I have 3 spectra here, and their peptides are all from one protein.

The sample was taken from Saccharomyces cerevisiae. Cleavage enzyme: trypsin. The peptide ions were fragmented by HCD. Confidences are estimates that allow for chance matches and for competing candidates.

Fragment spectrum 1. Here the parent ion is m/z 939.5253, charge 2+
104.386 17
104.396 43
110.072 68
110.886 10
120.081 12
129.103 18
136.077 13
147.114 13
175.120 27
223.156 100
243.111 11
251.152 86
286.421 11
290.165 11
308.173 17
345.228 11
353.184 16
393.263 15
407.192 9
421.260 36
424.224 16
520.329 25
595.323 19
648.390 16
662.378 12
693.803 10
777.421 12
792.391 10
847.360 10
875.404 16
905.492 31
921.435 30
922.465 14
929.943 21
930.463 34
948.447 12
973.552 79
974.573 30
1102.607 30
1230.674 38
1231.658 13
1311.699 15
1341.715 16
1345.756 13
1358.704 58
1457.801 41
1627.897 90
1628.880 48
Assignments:
- 175.12: y1 +R
- 777.42: y7
- 973.55: y9 +PV
- 1102.61: y10 +E
- 1230.67: y11 +Q
- 1358.70: y12 +Q
- 1457.80: y13 +V
- 1627.90: y15 +GI
- 251.15: b2 +HI
- 308.17: b3 +G
- 421.26: b4 +I
- 520.33: b5 +V
- 648.39: b6 +Q
- 905.49: b8 +QE
- 1345.76: b12
- 1341.72: y12-NH3
- 290.17: b3-H2O
- 223.16: a2
- 393.26: a4
- 110.07: immonium H
Call: HIGIVQQEPVLMSGTIR
Confidence: 99%

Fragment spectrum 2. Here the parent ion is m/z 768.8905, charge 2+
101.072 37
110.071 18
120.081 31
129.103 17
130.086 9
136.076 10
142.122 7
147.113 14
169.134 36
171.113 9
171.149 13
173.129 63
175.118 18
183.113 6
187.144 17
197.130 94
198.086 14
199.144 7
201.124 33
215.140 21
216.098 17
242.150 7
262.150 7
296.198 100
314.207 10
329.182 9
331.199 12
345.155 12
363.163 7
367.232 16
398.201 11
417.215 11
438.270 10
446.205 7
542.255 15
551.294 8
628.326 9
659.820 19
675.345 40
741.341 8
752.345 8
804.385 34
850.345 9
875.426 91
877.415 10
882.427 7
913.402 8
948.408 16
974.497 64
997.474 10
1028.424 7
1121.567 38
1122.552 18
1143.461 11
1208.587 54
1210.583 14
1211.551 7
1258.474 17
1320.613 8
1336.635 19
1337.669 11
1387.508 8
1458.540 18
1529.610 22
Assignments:
- 175.12: y1 +R
- 262.15: y2 +S
- 675.35: y6
- 804.39: y7 +E
- 875.43: y8 +A
- 974.50: y9 +V
- 1121.57: y10 +F
- 1208.59: y11 +S
- 1336.64: y12 +Q
- 201.12: b2 +TV
- 329.18: b3 +Q
- 659.82: y12-H2O++
- 183.11: b2-H2O
- 398.20: b4-H2O
- 173.13: a2
- 171.11: int VA
- 198.09: int QS-H2O
- 216.10: int QS
- 101.07: immonium Q
- 120.08: immonium F
Call: TVQSFVAEGNELSR
Confidence: 99%

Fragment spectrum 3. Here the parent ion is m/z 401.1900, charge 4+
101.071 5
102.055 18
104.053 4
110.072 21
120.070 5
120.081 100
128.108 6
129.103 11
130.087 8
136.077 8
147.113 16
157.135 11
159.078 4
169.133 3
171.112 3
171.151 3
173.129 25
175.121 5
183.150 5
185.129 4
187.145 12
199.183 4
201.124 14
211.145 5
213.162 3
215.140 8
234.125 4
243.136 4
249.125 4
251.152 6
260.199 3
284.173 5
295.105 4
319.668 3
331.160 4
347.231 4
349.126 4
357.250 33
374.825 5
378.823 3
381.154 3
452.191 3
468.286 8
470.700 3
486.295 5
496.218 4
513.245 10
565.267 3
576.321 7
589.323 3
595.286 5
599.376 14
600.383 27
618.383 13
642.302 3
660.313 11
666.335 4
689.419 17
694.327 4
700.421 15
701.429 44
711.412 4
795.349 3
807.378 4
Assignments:
- 147.11: y1 +K
- 284.17: y2 +H
- 513.25: y4 +DN
- 660.31: y5 +F
- 807.38: y6 +F
- 215.14: b2 +TL
- 595.29: b5 +HQD
- 129.10: y1-H2O
- 130.09: y1-NH3
- 496.22: y4-NH3
- 642.30: y5-H2O
- 187.15: a2
- 381.15: int HQD
- 452.19: int HQDA
- 101.07: immonium Q
- 102.06: immonium E
- 110.07: immonium H
- 120.08: immonium F
Call: TLHQDAEFFDNHK
Confidence: 99%

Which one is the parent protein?
ATP-dependent permease MDL2, mitochondrial (MDL2, P33311).

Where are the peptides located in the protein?
TLHQDAEFFDNHK (211-223), TVQSFVAEGNELSR (319-332), HIGIVQQEPVLMSGTIR (523-539).

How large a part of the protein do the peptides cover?
Residue count: 44 covered of 773 total (6%).